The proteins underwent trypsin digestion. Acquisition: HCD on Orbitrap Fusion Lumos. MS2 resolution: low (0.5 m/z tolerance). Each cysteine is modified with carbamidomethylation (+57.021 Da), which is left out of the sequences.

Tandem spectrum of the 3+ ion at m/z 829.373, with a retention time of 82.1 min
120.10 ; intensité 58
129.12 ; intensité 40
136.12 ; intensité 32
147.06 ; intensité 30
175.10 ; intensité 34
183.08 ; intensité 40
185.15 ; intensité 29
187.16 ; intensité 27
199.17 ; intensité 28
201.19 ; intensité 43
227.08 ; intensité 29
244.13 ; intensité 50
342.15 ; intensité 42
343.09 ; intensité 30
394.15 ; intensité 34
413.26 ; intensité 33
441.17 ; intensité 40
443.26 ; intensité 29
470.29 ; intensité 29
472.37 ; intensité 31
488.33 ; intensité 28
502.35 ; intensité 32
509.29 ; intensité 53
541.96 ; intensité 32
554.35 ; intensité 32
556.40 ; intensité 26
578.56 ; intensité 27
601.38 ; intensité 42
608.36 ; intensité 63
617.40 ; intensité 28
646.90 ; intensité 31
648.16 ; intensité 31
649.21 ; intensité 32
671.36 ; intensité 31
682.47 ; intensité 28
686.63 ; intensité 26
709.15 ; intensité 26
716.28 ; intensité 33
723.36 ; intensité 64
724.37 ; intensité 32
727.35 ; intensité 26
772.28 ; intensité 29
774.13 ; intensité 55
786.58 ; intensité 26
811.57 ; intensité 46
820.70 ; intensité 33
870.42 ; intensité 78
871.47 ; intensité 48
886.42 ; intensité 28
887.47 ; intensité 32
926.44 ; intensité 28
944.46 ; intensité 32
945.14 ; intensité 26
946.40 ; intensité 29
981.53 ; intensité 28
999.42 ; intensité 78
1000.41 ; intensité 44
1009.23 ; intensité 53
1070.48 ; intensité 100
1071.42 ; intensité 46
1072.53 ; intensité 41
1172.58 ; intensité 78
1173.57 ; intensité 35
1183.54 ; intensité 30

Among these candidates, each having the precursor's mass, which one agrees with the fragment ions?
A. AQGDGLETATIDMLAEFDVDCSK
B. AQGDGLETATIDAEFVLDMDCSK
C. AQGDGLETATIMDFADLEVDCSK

Answer A: AQGDGLETATIDMLAEFDVDCSK. Matched b and y ions stand at 14 for A, 8 for B and 9 for C.

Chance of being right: 99%
Peaks accounted for: 120.10 -> imm(F), 147.06 -> y1, 394.15 -> y3, 509.29 -> y4, 608.36 -> y5, 671.36 -> b7, 709.15 -> b14²⁺, 723.36 -> y6, 724.37 -> y6+i, 772.28 -> b8 or y13²⁺, 870.42 -> y7, 871.47 -> y7+i, 926.44 -> b10-H2O, 944.46 -> b10, 999.42 -> y8, 1000.41 -> y8+i, 1070.48 -> y9, 1071.42 -> y9+i, 1172.58 -> b12, 1173.57 -> b12+i, 1183.54 -> y10